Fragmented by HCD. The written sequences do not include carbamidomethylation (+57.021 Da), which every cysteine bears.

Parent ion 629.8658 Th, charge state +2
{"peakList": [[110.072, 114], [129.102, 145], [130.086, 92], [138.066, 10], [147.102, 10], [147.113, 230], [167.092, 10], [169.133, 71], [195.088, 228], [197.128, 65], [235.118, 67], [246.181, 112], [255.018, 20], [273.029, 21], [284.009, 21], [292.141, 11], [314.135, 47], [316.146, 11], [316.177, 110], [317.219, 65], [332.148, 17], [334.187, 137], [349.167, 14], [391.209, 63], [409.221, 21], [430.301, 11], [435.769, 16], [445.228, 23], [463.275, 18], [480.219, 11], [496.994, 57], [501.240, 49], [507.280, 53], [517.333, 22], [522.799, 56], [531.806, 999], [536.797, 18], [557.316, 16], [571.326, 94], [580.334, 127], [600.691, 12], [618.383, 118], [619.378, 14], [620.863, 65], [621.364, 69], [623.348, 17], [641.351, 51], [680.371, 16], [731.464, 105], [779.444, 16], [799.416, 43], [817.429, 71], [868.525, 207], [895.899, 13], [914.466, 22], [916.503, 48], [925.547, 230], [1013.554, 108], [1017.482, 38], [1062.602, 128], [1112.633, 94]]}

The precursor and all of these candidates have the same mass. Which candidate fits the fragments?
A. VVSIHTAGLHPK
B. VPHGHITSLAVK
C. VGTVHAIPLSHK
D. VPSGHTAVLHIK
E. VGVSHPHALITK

B, VPHGHITSLAVK. Ion types: b and y; matched: 3 for A, 19 for B, 3 for C, 6 for D and 3 for E.

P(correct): 99%
Peak assignments: y1 (147.11), y2 (246.18), y3 (317.22), y4 (430.30), y5 (517.33), y6 (618.38), y7 (731.46), y8 (868.53), y9 (925.55), y9 2+ (463.28), y10 (1062.60), y10 2+ (531.81), y11 2+ (580.33), b2 (197.13), b3 (334.19), b4 (391.21), b6 (641.35), b10 (1013.55), b10 2+ (507.28), y1-H2O (129.10), y1-NH3 (130.09), y10-H2O 2+ (522.80), y11-H2O 2+ (571.33), b3-H2O (316.18), a2 (169.13), p-H2O 2+ (620.86), int HG-CO (167.09), int HG (195.09), int PH (235.12), int PHG (292.14), int HGH (332.15), int GHIT (409.22), int HGHI (445.23), Imm-H (110.07), p-H2O 2+ iso1 (621.36)